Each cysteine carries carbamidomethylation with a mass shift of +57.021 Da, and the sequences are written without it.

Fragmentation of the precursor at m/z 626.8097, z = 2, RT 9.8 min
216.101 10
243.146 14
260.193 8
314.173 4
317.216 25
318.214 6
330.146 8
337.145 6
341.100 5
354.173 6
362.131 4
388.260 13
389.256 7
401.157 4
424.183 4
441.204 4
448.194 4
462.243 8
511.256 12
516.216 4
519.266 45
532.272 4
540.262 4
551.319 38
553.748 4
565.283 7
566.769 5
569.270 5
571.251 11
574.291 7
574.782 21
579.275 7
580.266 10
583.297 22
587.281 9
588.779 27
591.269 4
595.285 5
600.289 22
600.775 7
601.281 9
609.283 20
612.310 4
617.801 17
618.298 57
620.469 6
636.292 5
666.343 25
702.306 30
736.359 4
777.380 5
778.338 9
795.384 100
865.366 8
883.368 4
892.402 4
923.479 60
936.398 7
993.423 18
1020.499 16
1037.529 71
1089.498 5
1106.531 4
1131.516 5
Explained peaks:
y2 +LK 260.193
y3 +G 317.216
y4 +A 388.260
y5 +Y 551.319
y6 +D 666.343
y7 +E 795.384
y8 +K 923.479
y8(2+) 462.243
y9 +N 1037.529
y9(2+) 519.266
y10(2+) +Q 583.297
b2 +SQ 216.101
b3 +N 330.146
b5 +KE 587.281
b6 +D 702.306
b7 +Y 865.366
b8 +A 936.398
b9 +G 993.423
b10 +L 1106.531
y7-18 777.380
y9-17 1020.499
y10-18(2+) 574.291
y10-17(2+) 574.782
b4-17 441.204
b5-18 569.270
b7-18(2+) 424.183
b10-17 1089.498
prec-18(2+) 617.801
prec-17(2+) 618.298
int. NK 243.146
Peptide call: SQNKEDYAGLK - 99%
Molecular formula: C53H85N15O20 | Calculated monoisotopic mass: 1251.6095 Da | Matched intensity: 73% | Backbone bonds with an ion: 10 of 10 | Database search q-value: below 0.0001 | Protein: Glutathione S-transferase omega-1 (GSTO1, P78417) | Location: 133-143 | Measured neutral mass: 1251.605 Da | Residues whose order the peaks leave open: none

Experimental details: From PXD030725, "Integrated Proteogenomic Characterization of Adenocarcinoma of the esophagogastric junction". Sample origin: Homo sapiens. Experimental condition: material: esophagogastric junction tissue. Proteins were cut into peptides with trypsin. Tandem mass spectra were obtained on autoflex.